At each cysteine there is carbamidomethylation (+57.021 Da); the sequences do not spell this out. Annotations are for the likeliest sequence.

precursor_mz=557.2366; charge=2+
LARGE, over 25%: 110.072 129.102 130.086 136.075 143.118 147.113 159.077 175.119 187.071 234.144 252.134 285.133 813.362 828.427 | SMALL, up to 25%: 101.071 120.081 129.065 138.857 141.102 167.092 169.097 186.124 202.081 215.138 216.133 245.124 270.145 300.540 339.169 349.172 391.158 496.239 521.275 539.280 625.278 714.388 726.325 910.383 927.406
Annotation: 147.113: y1 +K; 234.144: y2 +S; 349.172: y3 +D; 496.239: y4 +F; 625.278: y5 +E; 726.325: y6 +T; 813.362: y7 +S; 927.406: y8 +N; 187.071: b2 +DA; 129.102: y1-H2O; 130.086: y1-NH3; 216.133: y2-H2O; 910.383: y8-NH3; 159.077: a2; 202.081: internal-NS; 120.081: imm. F
Best candidate: DANSTEFDSK, probability 0.99
Modified residues: none
Calculated monoisotopic mass: 1112.4622 Da
Precursor error: -3.2 ppm
Bonds covered: 8 of 9
Neutral mass: 1112.459 Da

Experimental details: The digest was prepared with trypsin. Note that the data were acquired on Q Exactive with HCD fragmentation.